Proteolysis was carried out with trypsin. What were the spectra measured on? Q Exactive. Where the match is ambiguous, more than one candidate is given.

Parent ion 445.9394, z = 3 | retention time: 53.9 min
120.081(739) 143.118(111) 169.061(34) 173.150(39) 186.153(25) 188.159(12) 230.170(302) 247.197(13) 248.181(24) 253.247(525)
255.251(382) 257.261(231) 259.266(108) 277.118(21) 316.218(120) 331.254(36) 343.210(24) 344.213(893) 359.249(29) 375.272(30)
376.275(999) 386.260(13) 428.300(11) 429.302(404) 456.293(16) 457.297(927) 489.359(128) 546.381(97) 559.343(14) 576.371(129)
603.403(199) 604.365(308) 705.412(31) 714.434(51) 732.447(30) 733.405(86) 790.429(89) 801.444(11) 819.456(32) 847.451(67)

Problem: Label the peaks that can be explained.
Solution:
y1 +K(tmt)	376.275
y2 +I	489.359
y3 +G	546.381
y4 +G	603.403
y5 +E	732.447
b1 +(tmt)-N	344.213
b2 +L	457.297
b3 +F	604.365
b4 +E	733.405
b5 +G	790.429
b6 +G	847.451
y1-NH3	359.249
y5-H2O	714.434
a1	316.218
a2	429.302
a3	576.371
a4	705.412
a6	819.456
internal FE	277.118
immonium F	120.081
tag ion	230.170

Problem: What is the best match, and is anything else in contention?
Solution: (tmt)-NLFEGGIK(tmt)
Assignment confidence: 99%

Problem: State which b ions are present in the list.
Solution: b1, b2, b3, b4, b5 and b6.

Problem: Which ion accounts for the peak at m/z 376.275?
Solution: m/z 376.275, ion y1, the last residue (K), charge 1+.